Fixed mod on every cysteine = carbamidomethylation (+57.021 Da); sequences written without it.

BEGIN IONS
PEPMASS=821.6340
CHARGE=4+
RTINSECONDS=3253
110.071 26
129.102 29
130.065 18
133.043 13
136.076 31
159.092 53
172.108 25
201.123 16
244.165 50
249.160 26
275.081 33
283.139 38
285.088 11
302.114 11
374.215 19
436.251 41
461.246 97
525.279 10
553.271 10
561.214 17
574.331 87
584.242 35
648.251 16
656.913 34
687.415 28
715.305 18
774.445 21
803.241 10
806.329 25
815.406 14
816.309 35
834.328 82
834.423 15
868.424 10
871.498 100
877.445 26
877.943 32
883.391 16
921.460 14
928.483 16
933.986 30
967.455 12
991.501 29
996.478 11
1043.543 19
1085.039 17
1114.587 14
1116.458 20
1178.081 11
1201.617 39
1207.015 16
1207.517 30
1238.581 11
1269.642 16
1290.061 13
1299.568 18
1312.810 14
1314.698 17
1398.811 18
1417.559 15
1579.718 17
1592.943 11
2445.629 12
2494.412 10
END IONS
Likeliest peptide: SDDKDSWPGQWDISSAGHISAGDPSLLSAQR
Reliability: possible
Lower-ranked matches: SDDKDSWPGQWDISSAGHISAGDPSLISAQR [possible]
I/L variants: identical fragment masses.
Ion assignments, assuming the first: 110.07 = imm. H; 159.09 = imm. W; 201.12 = internal IS; 283.14 = internal PGQ; 302.11 = internal WD; 374.22 = y3; 436.25 = y8^2; 461.25 = y4; 561.21 = b5; 574.33 = y5; 584.24 = internal PGQWD; 648.25 = b6; 687.42 = y6; 774.45 = y7; 806.33 = a7; 816.31 = b7-H2O; 834.33 = b7; 871.50 = y8; 877.45 = y18^2; 877.94 = y18^2 isotope; 933.99 = y19^2; 991.50 = y20^2; 1043.54 = y10; 1114.59 = y11; 1116.46 = b10; 1201.62 = y12; 1207.02 = b23^2; 1207.52 = b23^2 isotope; 1290.06 = b25-H2O^2; 1314.70 = y13; 1417.56 = b12

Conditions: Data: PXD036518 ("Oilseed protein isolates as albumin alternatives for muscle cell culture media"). Alkaline extraction (pH 12.5), acid precipitation (pH 4.5), resolubilization at pH 7.2, 3 kDa ultrafiltration; DTT/IAA, S-trap trypsin digestion; nanoLC C18 100-min gradient, Orbitrap Exploris 480 DDA. Sample details: organism: Brassica napus; material: rapeseed protein isolate; extract: alkaline extraction, acid precipitation, soluble at pH 7.2, ultrafiltration 3 kDa. The protease here was trypsin. Tandem mass spectra were obtained on Orbitrap Exploris 480 by means of HCD fragmentation.